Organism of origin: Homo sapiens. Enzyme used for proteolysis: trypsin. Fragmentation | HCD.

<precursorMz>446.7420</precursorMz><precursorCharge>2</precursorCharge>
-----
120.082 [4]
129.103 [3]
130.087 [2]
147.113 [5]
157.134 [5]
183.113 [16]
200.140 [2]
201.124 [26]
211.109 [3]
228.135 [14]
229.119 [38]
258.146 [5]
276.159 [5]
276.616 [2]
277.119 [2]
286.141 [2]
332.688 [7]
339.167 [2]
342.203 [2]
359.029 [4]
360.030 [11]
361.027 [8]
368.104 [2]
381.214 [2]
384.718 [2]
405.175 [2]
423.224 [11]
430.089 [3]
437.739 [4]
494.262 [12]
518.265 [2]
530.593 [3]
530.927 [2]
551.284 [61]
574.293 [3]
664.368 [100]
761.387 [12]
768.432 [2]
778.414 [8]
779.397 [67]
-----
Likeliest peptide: LN[Deamidated]LGAFEK, 0.99
Modified residues: deamidation on N2
Calculated mass: 891.4702 Da
Bond coverage: 7 of 7
Protein: Signal-transducing adaptor protein 2 (STAP2, Q9UGK3)
Residues: 63-70
Organism: Homo sapiens
Measured neutral mass: 891.469 Da
Annotation: 120.08 (immonium F), 129.10 (y1-H2O), 130.09 (y1-NH3), 147.11 (y1), 201.12 (a2), 211.11 (b2-H2O), 229.12 (b2), 258.15 (y2-H2O), 276.16 (y2), 277.12 (FE internal), 286.14 (N[Deamidated]LG internal), 332.69 (y6++), 342.20 (b3), 381.21 (b4-H2O), 405.18 (GAFE internal), 423.22 (y3), 437.74 (parent-H2O++), 494.26 (y4), 551.28 (y5), 664.37 (y6), 761.39 (y7-H2O), 779.40 (y7)